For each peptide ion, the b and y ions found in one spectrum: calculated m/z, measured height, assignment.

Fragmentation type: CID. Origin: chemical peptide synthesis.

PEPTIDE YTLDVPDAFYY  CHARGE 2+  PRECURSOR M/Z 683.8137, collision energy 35
345.14 12 y2
492.21 3 y3
493.23 6 b4
563.25 2 y4
592.30 77 b5
775.33 100 y6
804.38 2 b7
874.40 4 y7
875.41 5 b8
989.43 2 y8
1022.48 16 b9
1185.55 12 b10

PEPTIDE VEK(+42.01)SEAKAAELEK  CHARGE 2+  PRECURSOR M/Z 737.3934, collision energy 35
276.16 12 y2
330.68 1 y6++
343.67 2 b6++
389.24 25 y3
394.73 2 y7++
399.22 34 b3
430.25 2 y8++
443.24 3 b8++
478.76 3 b9++
486.26 7 b4
494.77 3 y9++
518.28 18 y4
538.29 8 y10++
543.28 5 b10++
589.32 29 y5
599.82 8 b11++
615.30 13 b5
623.34 16 y11++
660.36 54 y6
664.34 8 b12++
686.34 20 b6
687.86 11 y12++
788.45 35 y7
814.43 8 b7
859.49 66 y8
885.47 19 b8
956.50 23 b9
988.53 26 y9
1075.56 100 y10
1085.55 44 b10
1198.63 27 b11
1327.67 36 b12

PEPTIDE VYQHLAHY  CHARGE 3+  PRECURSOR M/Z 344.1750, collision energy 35
182.08 3 y1
263.14 5 b2
264.63 2 b4++
320.66 2 y5++
384.69 17 y6++
390.18 2 y3
425.22 6 b7++
466.22 100 y7++
503.26 2 y4
640.32 3 y5

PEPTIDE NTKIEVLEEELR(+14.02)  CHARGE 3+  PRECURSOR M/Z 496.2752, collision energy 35
189.13 24 y1
216.10 5 b2
229.14 1 b4++
280.66 8 y4++
293.66 1 b5++
302.22 29 y2
343.20 9 b6++
344.19 3 b3
345.18 25 y5++
399.74 62 b7++
401.72 49 y6++
431.26 41 y3
451.25 5 y7++
457.28 4 b4
464.26 65 b8++
515.77 1 y8++
528.78 26 b9++
560.30 100 y4
572.32 5 y9++
586.32 11 b5
593.30 18 b10++
636.36 22 y10++
649.85 10 b11++
685.39 69 b6
689.35 97 y5
798.47 30 b7
802.43 8 y6
927.51 7 b8

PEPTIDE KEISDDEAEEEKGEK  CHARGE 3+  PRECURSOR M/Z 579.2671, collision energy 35
231.14 3 y4++
258.14 2 b2
295.66 2 y5++
333.18 5 y3
360.18 3 y6++
371.23 4 b3
424.70 4 y7++
444.70 1 b8++
460.22 32 y8++
461.27 9 y4
509.22 1 b9++
524.74 24 y9++
573.29 42 b5
582.26 5 y10++
590.31 5 y5
638.26 1 b11++
639.77 16 y11++
683.29 74 y12++
688.31 4 b6
702.31 3 b12++
719.36 13 y6
730.82 5 b13++
739.83 100 y13++
795.34 19 b14++
804.35 9 y14++
817.36 2 b7
848.40 8 y7
888.39 1 b8
919.44 4 y8
1017.44 1 b9

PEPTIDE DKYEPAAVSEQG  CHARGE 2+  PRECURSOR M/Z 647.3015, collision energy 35
204.10 7 y2
244.13 2 b2
333.14 2 y3
407.19 1 b3
420.17 40 y4
437.72 2 b8++
519.24 24 y5
536.24 45 b4
545.76 4 b10++
590.28 10 y6
609.79 23 b11++
633.29 3 b5
661.32 1 y7
704.33 8 b6
758.37 35 y8
775.36 25 b7
874.43 100 b8
887.41 3 y9
961.46 5 b9
1050.47 8 y10
1090.51 9 b10

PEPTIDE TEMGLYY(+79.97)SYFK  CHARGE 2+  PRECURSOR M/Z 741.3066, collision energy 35
231.10 8 b2
294.18 2 y2
362.14 7 b3
419.16 4 b4
457.24 3 y3
475.69 2 y6++
532.24 21 b5
544.28 7 y4
626.26 95 y9++
690.78 3 y10++
695.31 16 b6
787.31 49 y5
938.34 5 b7
950.37 100 y6
1025.37 2 b8
1063.45 15 y7
1120.48 47 y8
1188.43 3 b9
1251.52 37 y9
1335.50 5 b10

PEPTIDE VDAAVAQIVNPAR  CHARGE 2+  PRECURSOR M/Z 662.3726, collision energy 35
215.10 1 b2
286.14 3 b3
343.21 39 y3
357.18 15 b4
456.25 18 b5
457.25 100 y4
527.28 11 b6
555.32 5 y11++
556.32 60 y5
655.34 3 b7
669.40 24 y6
768.43 47 b8
797.46 29 y7
867.49 66 b9
868.50 76 y8
967.57 14 y9
981.54 40 b10
1038.61 2 y10
1078.59 2 b11
1109.64 1 y11
1149.63 4 b12

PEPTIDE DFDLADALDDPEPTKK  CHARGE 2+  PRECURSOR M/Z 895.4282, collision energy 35
263.10 1 b2
378.13 9 b3
473.31 13 y4
491.21 4 b4
557.29 1 y10++
562.25 9 b5
650.33 3 y12++
677.28 8 b6
699.40 100 y6
706.87 12 y13++
748.31 16 b7
764.38 7 y14++
814.43 21 y7
837.91 16 y15++
861.40 20 b8
929.46 16 y8
976.43 8 b9
1042.54 16 y9
1091.45 20 b10
1113.58 25 y10
1228.61 23 y11
1299.64 16 y12
1317.55 4 b12
1412.73 1 y13
1515.65 1 b14
1527.75 1 y14
1643.74 2 b15

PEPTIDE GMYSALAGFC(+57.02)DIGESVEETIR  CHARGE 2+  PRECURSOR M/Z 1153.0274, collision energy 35
389.25 12 y3
510.20 6 b5
518.29 15 y4
566.80 6 y10++
623.29 15 b6
624.31 9 y11++
647.34 21 y5
694.32 15 b7
746.40 18 y6
751.34 9 b8
777.86 6 y13++
806.37 12 y14++
833.44 48 y7
841.89 9 y15++
898.41 30 b9
933.95 9 y17++
962.48 24 y8
977.46 6 y18++
1019.50 100 y9
1058.44 12 b10
1059.00 21 y19++
1124.52 45 y20++
1132.58 21 y10
1173.47 9 b11
1247.61 36 y11
1286.55 36 b12
1343.58 9 b13
1407.64 67 y12
1472.62 24 b14
1554.71 21 y13
1559.65 9 b15
1611.73 79 y14
1658.72 9 b16
1682.77 36 y15
1787.76 9 b17
1795.85 12 y16
1916.80 9 b18

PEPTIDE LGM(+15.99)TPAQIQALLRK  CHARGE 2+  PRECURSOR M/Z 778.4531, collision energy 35
303.21 11 y2
318.15 3 b3
416.30 8 y3
419.20 8 b4
516.25 3 b5
529.38 14 y4
569.36 46 y10++
587.29 3 b6
600.42 24 y5
619.88 22 y11++
693.40 22 y12++
705.40 14 b13++
715.34 8 b7
721.91 27 y13++
728.48 32 y6
828.43 8 b8
841.56 27 y7
956.49 8 b9
969.62 16 y8
1027.52 5 b10
1040.66 8 y9
1137.71 100 y10
1140.61 5 b11
1238.76 14 y11
1253.69 8 b12
1409.79 3 b13

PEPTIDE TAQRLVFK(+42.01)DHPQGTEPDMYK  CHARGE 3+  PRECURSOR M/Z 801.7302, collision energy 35
229.13 1 b4++
301.15 1 b3
310.18 8 y2
327.15 2 y5++
391.67 1 y6++
408.74 3 b7++
441.22 20 y3
442.20 11 y7++
457.25 2 b4
470.71 3 y8++
493.79 5 b8++
534.74 1 y9++
551.31 6 b9++
556.24 4 y4
570.34 4 b5
583.26 29 y10++
619.84 25 b10++
651.79 24 y11++
653.30 26 y5
668.36 5 b11++
669.40 25 b6
709.31 14 y12++
732.39 8 b12++
782.34 7 y6
794.36 5 y13++
811.43 3 b14++
816.47 8 b7
867.89 14 y14++
875.95 54 b15++
883.39 3 y7
917.43 2 y15++
924.47 2 b16++
940.41 14 y8
973.97 21 y16++
981.99 100 b17++
986.58 9 b8
1047.51 52 b18++
1052.02 8 y17++
1068.47 2 y9
1101.61 32 b9
1116.05 11 y18++
1129.04 22 b19++
1151.57 1 y19++
1165.52 21 y10
1238.66 37 b10
1302.58 2 y11
1417.61 2 y12

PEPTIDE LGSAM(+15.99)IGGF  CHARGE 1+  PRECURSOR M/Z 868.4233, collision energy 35
329.18 1 b4
393.21 9 y4
476.22 74 b5
540.25 50 y5
589.30 100 b6
611.29 21 y6
646.32 46 b7
698.32 18 y7
703.34 62 b8
755.34 8 y8